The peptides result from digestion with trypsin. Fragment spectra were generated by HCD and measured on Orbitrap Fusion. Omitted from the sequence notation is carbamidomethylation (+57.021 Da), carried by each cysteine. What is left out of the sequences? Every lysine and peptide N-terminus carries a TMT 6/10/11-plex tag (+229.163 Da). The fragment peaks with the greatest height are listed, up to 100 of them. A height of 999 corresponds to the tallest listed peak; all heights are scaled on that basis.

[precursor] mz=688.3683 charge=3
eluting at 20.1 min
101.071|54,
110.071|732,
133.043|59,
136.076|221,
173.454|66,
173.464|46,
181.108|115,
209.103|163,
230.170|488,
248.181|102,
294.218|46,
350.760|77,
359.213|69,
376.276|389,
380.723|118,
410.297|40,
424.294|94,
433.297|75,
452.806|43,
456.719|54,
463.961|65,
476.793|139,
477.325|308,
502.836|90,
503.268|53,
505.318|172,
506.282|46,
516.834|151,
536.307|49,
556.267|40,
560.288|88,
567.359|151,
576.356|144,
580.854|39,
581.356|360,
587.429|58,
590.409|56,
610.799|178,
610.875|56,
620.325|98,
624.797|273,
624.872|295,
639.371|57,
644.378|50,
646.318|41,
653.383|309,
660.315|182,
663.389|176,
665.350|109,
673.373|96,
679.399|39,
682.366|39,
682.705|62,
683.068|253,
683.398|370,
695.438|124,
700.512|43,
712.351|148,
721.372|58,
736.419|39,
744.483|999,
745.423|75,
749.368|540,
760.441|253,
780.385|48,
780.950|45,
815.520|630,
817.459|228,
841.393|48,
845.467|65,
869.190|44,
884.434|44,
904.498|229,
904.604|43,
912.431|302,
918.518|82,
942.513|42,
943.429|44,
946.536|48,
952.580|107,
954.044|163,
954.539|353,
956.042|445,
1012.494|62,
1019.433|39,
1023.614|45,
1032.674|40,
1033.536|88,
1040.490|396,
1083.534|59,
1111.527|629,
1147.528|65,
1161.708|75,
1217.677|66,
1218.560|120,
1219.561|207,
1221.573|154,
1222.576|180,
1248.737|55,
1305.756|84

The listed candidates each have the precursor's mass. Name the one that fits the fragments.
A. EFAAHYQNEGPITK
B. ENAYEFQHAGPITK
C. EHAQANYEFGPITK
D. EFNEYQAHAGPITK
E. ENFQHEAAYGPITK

D

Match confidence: 0.99
Assigned peaks: 744.483: y5 | 110.071: H immonium | 815.520: y6 | 1111.527: b7 | 749.368: b4 | 230.170: whole tag | 1040.490: b6 | 376.276: y1 | 477.325: y2 | 912.431: b5 | 624.797: b8^2+ | 136.076: Y immonium | 660.315: b9^2+ | 209.103: int AH | 476.793: y7^2+ | 181.108: int AH-CO | 952.580: y7 | 620.325: b3 | 359.213: b1 | 682.705: precursor-H2O^3+ isotope | 1012.494: a6 | 1083.534: a7 | 721.372: a4 | 590.409: y3 | 101.071: Q immonium | 506.282: b2 | 1023.614: y8 | 884.434: a5 | 682.366: precursor-H2O^3+
Likely interfering peptide: KLFGQESGPSAEK [z=3] - 505.318: y2 | 576.356: y3 | 663.389: y4 | 700.512: b2 | 760.441: y5 | 817.459: y6 | 904.498: y7 | 904.604: b4 | 1033.536: y8 | 1161.708: b6 | 1248.737: b7 | 1305.756: b8